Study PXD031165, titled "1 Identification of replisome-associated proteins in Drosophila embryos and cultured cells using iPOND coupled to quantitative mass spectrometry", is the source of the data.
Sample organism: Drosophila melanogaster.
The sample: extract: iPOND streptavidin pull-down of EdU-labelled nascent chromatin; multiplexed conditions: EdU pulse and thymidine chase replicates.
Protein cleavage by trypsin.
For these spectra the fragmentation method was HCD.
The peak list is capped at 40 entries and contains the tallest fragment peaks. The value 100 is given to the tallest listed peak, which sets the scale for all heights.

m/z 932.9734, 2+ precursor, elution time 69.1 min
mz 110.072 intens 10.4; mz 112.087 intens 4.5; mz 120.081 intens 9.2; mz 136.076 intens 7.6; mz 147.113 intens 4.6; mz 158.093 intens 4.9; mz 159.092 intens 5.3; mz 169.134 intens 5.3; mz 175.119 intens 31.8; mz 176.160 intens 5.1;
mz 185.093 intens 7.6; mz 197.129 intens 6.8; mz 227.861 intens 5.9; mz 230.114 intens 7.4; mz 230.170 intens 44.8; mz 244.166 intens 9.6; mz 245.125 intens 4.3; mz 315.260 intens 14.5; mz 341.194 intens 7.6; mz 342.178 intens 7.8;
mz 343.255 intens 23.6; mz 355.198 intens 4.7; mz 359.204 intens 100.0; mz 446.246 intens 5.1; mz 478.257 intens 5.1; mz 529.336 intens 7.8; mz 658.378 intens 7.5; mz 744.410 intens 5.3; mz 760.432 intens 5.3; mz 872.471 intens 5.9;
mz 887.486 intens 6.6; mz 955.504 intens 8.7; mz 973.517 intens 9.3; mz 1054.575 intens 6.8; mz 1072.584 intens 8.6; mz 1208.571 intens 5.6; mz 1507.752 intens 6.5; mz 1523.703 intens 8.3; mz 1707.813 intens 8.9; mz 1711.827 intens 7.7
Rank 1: (+229.16)-LWETQTQQFDPSR (confidence 99%)
Mods: a TMT 6/10/11-plex tag on the N-terminus | Chemical formula: C80[13C]4H126N21[15N]O26 | Theoretical neutral mass: 1863.9318 Da | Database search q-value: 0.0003 | Measured neutral mass: 1863.932 Da | Stretches of unproven order: T4-Q5, T6-D10, P11-S12
Peak identities:
  112.087 imm(R-NH3)
  120.081 imm(F)
  158.093 y1-NH3
  159.092 imm(W)
  175.119 y1
  185.093 int PS
  230.114 int TQ
  230.170 cleaved tag
  245.125 y2-NH3
  315.260 a1
  341.194 y3-H2O
  342.178 y3-NH3
  343.255 b1
  359.204 y3
  529.336 b2
  658.378 b3
  887.486 b5